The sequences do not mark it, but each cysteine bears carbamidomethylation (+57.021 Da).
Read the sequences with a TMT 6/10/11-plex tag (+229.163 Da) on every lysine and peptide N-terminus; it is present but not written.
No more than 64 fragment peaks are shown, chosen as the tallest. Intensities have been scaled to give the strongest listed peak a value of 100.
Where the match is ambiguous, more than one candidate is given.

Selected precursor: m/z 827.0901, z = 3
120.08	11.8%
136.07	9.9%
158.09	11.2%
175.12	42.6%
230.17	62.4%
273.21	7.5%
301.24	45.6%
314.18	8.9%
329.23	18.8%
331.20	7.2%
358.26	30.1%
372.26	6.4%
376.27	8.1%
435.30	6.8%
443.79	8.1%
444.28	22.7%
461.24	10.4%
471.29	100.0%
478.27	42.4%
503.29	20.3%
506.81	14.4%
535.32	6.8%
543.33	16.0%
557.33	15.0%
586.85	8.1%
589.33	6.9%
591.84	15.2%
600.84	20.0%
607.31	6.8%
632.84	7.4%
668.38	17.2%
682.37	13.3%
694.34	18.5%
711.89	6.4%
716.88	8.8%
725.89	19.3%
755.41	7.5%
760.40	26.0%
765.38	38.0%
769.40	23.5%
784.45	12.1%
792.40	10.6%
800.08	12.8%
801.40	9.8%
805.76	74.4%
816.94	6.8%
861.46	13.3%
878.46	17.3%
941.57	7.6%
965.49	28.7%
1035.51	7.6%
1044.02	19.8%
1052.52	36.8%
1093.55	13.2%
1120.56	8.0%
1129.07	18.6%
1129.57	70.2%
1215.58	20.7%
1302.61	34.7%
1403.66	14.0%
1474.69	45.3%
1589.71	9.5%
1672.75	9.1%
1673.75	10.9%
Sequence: VGKM[+15.9949]DATSYSSIASEFGVR (0.99)
Molecular formula: C102[13C]8H177N25[15N]2O35S
Theoretical neutral mass: 2478.2830 Da
Precursor error: -13.9 ppm
Explained intensity: 57%
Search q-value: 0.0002
Source protein: Protein disulfide-isomerase TMX3 (Tmx3, Q8BXZ1)
Position in protein: 82-100
Measured neutral mass: 2478.248 Da
Stretches of unproven order: G2-K3, G17-V18
Fragment annotation: imm. F 120.08, imm. Y 136.07, y1-NH3 158.09, y1 175.12, cleaved tag 230.17, a1 301.24, y3-NH3 314.18, b1 329.23, y3 331.20, a2 358.26, b3++ 372.26, y4-NH3 461.24, y4 478.27, b5++ 503.29, b7++ 589.33, y5 607.31, b8++ 632.84, y6 694.34, y7 765.38, b11-H2O++ 792.40, b11++ 801.40, precursor-CH4SO+++ 805.76, y8 878.46, b5-CH4SO 941.57, y9 965.49, y10 1052.52, y11 1215.58, y12 1302.61, y13 1403.66, y14 1474.69, y15 1589.71, y16-CH4SO 1672.75, y16-CH4SO M+1 1673.75

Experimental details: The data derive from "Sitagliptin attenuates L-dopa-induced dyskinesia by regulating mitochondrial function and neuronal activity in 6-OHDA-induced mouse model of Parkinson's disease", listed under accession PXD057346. Sample origin: Mus musculus. Conditions of this sample: run type: fraction series; material: striatum; mixed conditions: vehicle + L-dopa and sitagliptin + L-dopa; fraction: fraction 09. Proteins were cut into peptides with trypsin. MS2 spectra: HCD, acquired on Orbitrap Exploris 240.